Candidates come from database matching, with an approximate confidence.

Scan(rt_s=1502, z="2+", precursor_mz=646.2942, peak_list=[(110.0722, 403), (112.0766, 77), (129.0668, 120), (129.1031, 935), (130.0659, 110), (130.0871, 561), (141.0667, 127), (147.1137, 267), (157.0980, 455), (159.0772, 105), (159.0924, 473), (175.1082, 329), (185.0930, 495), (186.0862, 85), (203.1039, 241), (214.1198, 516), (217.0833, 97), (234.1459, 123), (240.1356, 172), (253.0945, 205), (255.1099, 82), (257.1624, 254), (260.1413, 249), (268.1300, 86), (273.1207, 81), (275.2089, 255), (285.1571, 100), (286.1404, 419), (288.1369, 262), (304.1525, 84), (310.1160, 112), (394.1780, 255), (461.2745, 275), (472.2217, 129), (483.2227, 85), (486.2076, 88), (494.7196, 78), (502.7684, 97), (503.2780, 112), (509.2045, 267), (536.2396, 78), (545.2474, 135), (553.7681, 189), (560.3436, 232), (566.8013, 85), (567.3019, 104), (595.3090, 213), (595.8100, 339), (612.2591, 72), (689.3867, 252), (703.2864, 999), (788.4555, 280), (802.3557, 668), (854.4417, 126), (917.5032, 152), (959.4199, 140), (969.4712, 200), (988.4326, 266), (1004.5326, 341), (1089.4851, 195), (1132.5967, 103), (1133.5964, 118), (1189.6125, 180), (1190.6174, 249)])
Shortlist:
* TTTWVGHDC[Carbamidomethyl]SK [99%]
Calculated monoisotopic mass: 1290.5663 Da; Share of listed intensity explained: 59%; Bonds covered: 8 of 10; Order not fixed by the main ion series: G6-H7
Labelled peaks: {"H immonium": 110.0722, "y1-H2O": 129.1031, "y1-NH3": 130.0871, "y1": 147.1137, "int. VG": 157.0980, "W immonium": 159.0924, "a2": 175.1082, "b2-H2O": 185.0930, "b2": 203.1039, "y2": 234.1459, "int. HD": 253.0945, "int. TW-CO": 260.1413, "b3-H2O": 286.1404, "int. TW": 288.1369, "b3": 304.1525, "int. GHD": 310.1160, "y3": 394.1780, "b4-H2O": 472.2217, "y8-NH3(2+)": 486.2076, "y8(2+)": 494.7196, "y4": 509.2045, "y9-H2O(2+)": 536.2396, "y9(2+)": 545.2474, "y6": 703.2864, "y7": 802.3557, "y8": 988.4326, "y9": 1089.4851}

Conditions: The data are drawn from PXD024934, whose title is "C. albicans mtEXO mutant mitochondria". Species: Candida albicans. The sample: material: isolated mitochondria; extract: FASP trypsin digest. Proteins were proteolysed with trypsin. Fragmentation by HCD; spectra measured on LTQ Orbitrap Elite.